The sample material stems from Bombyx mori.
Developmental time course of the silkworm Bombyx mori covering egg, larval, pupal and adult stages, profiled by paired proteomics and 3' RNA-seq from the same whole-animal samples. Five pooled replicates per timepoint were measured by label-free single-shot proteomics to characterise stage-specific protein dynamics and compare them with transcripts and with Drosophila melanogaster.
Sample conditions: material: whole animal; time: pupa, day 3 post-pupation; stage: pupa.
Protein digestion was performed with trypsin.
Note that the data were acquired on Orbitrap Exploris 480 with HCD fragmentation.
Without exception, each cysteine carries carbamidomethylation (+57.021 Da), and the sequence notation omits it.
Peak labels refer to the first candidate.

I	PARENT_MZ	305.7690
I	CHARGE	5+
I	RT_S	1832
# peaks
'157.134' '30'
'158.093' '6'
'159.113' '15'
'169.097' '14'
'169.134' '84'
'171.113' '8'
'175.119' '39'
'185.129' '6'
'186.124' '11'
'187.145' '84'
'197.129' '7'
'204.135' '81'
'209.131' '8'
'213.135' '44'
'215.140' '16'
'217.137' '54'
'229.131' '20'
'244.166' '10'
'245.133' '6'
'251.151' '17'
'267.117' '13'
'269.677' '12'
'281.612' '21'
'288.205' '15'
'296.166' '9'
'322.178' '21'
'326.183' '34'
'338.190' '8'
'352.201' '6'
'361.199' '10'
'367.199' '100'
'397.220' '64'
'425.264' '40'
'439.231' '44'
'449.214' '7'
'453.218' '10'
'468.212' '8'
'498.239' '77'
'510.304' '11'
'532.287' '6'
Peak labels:
209.131 → y3++
532.287 → y4
251.151 → b2
352.201 → b3
Best candidate: LHTLGDDKLDNRK
Probability: 0.90
Formula: C64H109N21O22; Precursor error: +2.0 ppm; Matched intensity: 4%; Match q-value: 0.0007; Observed mass: 1523.809 Da; Stretches of unproven order: L1-H2, L4-L9, N11-K13